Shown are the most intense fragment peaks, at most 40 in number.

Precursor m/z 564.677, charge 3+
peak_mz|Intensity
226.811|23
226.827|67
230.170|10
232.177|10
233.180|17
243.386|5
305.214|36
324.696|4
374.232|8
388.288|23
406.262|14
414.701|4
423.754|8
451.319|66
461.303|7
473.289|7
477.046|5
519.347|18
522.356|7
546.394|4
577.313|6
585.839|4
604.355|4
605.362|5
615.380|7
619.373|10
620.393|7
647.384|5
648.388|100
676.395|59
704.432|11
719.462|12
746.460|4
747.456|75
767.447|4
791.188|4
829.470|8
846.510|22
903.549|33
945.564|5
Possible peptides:
#1 (+304.21)-TIEVVGIGD(-18.01)AK(+304.21) | 90%
Mods: a TMTpro tag on the N-terminus, dehydration on D9 and a TMTpro tag on K11
Calculated monoisotopic mass: 1691.0115 Da
Share of listed intensity explained: 67%
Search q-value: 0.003
Organism: Bdellovibrio bacteriovorus
Observed mass: 1691.009 Da
Residues whose order the peaks leave open: none
Fragment ions: 305.214 (intact tag), 406.262 (b(1)), 423.754 (y(6)²⁺), 451.319 (y(1)), 473.289 (y(7)²⁺), 519.347 (b(2)), 522.356 (y(2)), 619.373 (y(3)), 620.393 (a(3)), 648.388 (b(3)), 676.395 (y(4)), 719.462 (a(4)), 747.456 (b(4)), 829.470 (y(6)-NH3), 846.510 (p²⁺), 903.549 (b(6)), 945.564 (y(7))

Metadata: Peptides were generated by digestion with trypsin. Measurements were performed with Orbitrap Fusion Lumos as the instrument.